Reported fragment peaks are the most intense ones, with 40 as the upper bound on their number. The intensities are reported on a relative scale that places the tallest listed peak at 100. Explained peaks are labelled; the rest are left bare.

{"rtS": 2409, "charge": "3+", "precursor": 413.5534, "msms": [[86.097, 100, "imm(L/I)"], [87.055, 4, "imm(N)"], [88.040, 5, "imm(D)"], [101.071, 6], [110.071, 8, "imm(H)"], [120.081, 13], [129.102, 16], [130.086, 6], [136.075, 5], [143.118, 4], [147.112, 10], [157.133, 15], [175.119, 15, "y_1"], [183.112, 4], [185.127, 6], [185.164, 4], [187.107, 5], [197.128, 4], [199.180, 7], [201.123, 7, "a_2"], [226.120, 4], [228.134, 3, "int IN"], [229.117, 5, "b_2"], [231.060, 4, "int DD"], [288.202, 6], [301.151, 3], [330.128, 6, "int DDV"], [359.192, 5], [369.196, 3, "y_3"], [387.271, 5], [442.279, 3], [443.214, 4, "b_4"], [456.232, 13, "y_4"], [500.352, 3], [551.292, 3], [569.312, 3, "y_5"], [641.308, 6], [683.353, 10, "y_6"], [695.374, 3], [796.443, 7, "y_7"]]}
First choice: IDDVINISGHR - confident
PTMs: none | Elemental formula: C52H87N17O18 | Cleavages seen: 7 of 10 | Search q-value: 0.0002 | Protein match: Acetyl-coenzyme A synthetase (ACSS1, F1MQX0) | Position in protein: 535-545 | Precursor neutral mass: 1237.638 Da

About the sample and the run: Origin (species): Bos taurus. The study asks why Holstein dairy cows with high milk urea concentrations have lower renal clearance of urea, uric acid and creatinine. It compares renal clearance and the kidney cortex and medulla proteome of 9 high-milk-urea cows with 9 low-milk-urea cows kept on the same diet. Sample conditions: strain: German Holstein; material: kidney cortex and medulla; medium: total mixed ration, 15% crude protein. Protein cleavage by trypsin. Acquired on Q Exactive HF.